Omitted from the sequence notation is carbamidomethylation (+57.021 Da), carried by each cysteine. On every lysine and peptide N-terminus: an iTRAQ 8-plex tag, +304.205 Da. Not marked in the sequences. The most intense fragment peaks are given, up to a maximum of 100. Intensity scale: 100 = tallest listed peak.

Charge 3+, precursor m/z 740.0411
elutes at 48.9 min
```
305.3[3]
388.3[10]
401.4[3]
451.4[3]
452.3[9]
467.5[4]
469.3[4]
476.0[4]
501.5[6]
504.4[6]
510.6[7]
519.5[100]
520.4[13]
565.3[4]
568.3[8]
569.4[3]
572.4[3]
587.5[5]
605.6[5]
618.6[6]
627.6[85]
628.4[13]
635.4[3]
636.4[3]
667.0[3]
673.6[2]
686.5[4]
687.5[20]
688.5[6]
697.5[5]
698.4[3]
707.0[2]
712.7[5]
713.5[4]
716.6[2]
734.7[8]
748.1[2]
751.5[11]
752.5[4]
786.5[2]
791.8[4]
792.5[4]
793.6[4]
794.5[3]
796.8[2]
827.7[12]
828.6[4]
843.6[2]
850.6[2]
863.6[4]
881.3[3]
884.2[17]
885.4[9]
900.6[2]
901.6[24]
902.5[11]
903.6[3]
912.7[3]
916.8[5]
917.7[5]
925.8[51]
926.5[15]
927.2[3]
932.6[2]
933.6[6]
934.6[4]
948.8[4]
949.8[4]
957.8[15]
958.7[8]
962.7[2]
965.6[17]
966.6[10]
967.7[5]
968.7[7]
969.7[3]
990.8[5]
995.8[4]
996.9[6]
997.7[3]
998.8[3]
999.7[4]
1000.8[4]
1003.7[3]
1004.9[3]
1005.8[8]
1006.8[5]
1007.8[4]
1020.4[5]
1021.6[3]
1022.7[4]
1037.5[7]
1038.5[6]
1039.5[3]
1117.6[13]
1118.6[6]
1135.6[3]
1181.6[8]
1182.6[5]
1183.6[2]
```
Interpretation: M[+15.9949]IADVDTDSPREVFFR (prob. 99%)
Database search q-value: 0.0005; Precursor neutral mass: 2217.101 Da; Residues whose order the peaks leave open: T7-D8, S9-R11, F14-R16
Annotated peaks: [(452.3, "b1"), (469.3, "y3"), (519.5, "y8++"), (565.3, "b2"), (568.3, "y4"), (569.4, "y4 isotope"), (627.6, "y10++"), (636.4, "b3"), (697.5, "y5"), (751.5, "b4"), (752.5, "b4 isotope"), (827.7, "y14++"), (850.6, "b5"), (884.2, "y15++"), (965.6, "b6"), (966.6, "b6 isotope"), (1181.6, "b8"), (1182.6, "b8 isotope")]

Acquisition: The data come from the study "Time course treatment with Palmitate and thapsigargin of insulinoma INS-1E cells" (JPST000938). The biological source of the sample is Rattus rattus. Experimental condition: material: INS-1E insulinoma cells; strain: INS-1E. Protease used: trypsin. Instrument: LTQ Orbitrap Velos, CID. The fragment scans are low resolution (about ±0.5 m/z).